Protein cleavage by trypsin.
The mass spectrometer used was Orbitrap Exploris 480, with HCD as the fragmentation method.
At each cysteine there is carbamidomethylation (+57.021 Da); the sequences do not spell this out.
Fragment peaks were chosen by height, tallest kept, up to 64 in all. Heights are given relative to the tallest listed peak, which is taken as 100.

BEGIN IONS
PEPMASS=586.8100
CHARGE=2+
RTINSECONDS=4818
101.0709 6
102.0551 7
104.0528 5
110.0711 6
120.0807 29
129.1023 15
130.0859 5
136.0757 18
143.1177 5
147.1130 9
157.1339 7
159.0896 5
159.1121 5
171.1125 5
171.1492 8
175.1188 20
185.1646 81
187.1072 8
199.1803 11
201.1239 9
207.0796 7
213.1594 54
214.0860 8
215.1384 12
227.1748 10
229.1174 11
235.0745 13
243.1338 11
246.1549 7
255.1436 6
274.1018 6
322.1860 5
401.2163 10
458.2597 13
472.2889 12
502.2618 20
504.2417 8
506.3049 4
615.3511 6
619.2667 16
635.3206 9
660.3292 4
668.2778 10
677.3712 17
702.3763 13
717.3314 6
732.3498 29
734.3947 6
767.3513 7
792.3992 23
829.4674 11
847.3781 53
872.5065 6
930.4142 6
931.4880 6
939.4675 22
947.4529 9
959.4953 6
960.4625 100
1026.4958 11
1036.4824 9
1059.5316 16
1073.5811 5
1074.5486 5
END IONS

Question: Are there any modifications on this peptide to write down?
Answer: None to report.

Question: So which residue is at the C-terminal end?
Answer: R (arginine).

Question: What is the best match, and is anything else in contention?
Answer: IVIDLDEEAR, confident, 99%

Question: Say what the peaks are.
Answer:
- 102.06: Imm-E
- 175.12: y_1
- 185.16: a_2
- 201.12: internal ID-CO
- 213.16: b_2
- 229.12: internal ID
- 246.15: y_2
- 504.24: y_4
- 619.27: y_5
- 732.35: y_6
- 847.38: y_7
- 960.46: y_8
- 1059.53: y_9
Likely also present: KFDMIVSSM(ox)SITPER/3 at m/z 586.29, with y_3 401.22, y_4 502.26, b_5 635.32, y_6 702.38, b_6 734.39